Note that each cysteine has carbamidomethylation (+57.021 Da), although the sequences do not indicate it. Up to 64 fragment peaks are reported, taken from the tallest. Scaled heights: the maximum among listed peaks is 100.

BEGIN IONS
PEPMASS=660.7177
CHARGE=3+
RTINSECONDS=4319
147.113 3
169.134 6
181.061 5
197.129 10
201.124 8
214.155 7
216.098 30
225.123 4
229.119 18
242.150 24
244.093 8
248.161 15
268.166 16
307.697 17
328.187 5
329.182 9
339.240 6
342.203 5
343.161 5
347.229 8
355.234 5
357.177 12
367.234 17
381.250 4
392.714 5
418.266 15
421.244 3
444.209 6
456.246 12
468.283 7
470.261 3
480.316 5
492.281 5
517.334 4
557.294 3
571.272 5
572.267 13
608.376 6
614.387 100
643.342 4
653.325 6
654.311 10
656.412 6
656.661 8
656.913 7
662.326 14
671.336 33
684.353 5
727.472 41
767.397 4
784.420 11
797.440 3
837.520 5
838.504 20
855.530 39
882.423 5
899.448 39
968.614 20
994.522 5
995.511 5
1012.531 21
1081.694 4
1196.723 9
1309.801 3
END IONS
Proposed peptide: SQLDQVIDILQLPVAVTK (prob. 0.99)
Modifications: none | Formula: C89H154N22O28 | Calculated monoisotopic mass: 1979.1303 Da | Matched intensity: 88% | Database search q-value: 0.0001 | Source protein: Ycf45 protein (ycf45, P72964) | Organism: Synechocystis sp.
Fragment annotation:
  614.387 y6
  727.472 y7
  899.448 b8
  855.530 y8
  671.336 b6
  216.098 b2
  242.150 int QL
  1012.531 b9
  968.614 y9
  838.504 y8-17
  229.119 int LD
  367.234 int PVAV
  307.697 y6^2+
  268.166 int PVA
  248.161 y2
  418.266 y4
  572.267 b5
  456.246 int LDQV
  357.177 int QLD
  784.420 b7
  654.311 b6-17
  197.129 int PV
  1196.723 y11
  329.182 b3
  347.229 y3
  244.093 int DQ
  201.124 y4-17^2+
  214.155 int QL-28
  468.283 int PVAVT
  444.209 b4
  653.325 b6-18
  169.134 int PV-28
  837.520 y8-18
  343.161 int DQV
  342.203 int IDI
  328.187 int VID
  882.423 b8-17
  994.522 b9-18
  995.511 b9-17
  355.234 y7-18^2+
  767.397 b7-17
  643.342 a6
  1081.694 y10
  517.334 y5
  381.250 int LPVA
  470.261 int DILQ
  1309.801 y12
  147.113 y1

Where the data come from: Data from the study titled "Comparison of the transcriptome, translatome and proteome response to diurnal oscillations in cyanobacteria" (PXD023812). Sample organism: Synechocystis sp. PCC 6803 substr. GT-I. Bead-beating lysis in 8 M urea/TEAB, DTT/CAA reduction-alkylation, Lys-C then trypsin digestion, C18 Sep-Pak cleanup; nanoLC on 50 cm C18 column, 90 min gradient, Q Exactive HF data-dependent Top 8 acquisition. Sample conditions: strain: PCC 6803 substrain GT-I; material: cells; medium: BG-11; setting: turbidostat photobioreactor, artificial day-night light regime, 7% CO2. Proteins were cut into peptides with trypsin. MS instrument: Q Exactive HF | fragmentation: HCD.